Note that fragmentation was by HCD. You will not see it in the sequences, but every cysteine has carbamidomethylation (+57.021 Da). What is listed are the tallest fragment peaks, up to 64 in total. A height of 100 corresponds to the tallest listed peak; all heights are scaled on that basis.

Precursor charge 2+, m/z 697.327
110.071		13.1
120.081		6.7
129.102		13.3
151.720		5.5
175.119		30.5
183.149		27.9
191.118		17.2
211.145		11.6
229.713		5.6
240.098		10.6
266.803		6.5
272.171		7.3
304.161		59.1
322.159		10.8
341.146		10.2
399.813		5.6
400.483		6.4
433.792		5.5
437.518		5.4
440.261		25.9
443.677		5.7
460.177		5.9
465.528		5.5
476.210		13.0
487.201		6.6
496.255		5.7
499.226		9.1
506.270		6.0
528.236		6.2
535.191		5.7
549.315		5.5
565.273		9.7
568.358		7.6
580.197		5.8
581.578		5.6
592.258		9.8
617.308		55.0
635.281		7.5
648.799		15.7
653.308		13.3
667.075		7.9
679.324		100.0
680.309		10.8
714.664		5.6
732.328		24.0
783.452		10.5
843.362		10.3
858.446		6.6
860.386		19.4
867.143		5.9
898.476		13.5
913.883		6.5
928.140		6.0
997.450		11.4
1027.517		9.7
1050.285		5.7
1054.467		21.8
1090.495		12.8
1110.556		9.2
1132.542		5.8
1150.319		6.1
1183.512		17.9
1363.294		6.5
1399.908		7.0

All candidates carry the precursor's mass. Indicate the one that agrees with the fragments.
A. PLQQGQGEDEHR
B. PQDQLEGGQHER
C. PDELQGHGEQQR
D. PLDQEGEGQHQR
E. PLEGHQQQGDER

Answer: E
Matches (b and y ions) = 6 for A, 5 for B, 3 for C, 5 for D and 13 for E.

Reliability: 99%
Ion assignments: 304.161 y2, 175.119 y1, 183.149 a2, 732.328 y6, 1054.467 y9, 860.386 y7, 1183.512 y10, 648.799 y11^2+, 110.071 Imm-H, 476.210 y4, 1090.495 b10, 211.145 b2, 997.450 y8, 843.362 y7-NH3, 592.258 y10^2+, 499.226 y8^2+